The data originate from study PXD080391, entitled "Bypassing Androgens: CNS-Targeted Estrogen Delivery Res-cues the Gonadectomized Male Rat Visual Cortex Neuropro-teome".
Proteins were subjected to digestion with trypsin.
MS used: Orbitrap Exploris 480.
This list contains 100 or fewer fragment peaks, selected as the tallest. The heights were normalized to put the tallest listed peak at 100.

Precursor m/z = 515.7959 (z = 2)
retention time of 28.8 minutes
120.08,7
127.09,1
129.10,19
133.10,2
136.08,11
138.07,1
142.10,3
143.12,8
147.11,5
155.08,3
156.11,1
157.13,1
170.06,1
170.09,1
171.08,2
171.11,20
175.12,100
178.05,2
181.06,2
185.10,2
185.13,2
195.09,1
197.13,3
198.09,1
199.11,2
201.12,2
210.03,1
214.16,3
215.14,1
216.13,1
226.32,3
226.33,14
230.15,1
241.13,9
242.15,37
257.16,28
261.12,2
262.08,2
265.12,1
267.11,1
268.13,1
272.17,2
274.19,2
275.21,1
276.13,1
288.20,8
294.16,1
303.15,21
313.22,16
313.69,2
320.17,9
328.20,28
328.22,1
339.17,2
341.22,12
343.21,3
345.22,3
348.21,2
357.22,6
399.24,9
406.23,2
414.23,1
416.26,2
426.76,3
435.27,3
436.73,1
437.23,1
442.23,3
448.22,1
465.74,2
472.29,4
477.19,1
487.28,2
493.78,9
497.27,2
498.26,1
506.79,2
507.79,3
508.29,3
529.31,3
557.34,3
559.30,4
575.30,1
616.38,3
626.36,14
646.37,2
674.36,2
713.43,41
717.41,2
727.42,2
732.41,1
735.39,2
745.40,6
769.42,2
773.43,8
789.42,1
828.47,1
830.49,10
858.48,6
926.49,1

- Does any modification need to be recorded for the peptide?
  Nope.

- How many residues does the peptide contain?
  A total of 9 residues.

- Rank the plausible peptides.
  TRFPGPVTR (highly likely, 85%)

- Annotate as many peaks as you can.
  m/z 120.08: imm F
m/z 175.12: y1
m/z 241.13: b2-NH3
m/z 313.69: y6++
m/z 472.29: y4
m/z 506.79: precursor-H2O++
m/z 529.31: y5
m/z 559.30: b5
m/z 626.36: y6
m/z 773.43: y7

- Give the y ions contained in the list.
  y1, y4, y5, y6 and y7.

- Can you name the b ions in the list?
  b5.

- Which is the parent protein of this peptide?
  Immunity-related GTPase Q (Irgq, A0ABK0M2S5), residues 625 to 633.

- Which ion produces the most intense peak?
  The peak at m/z 175.12 belongs to y1, i.e. the last residue (R), charge 1+.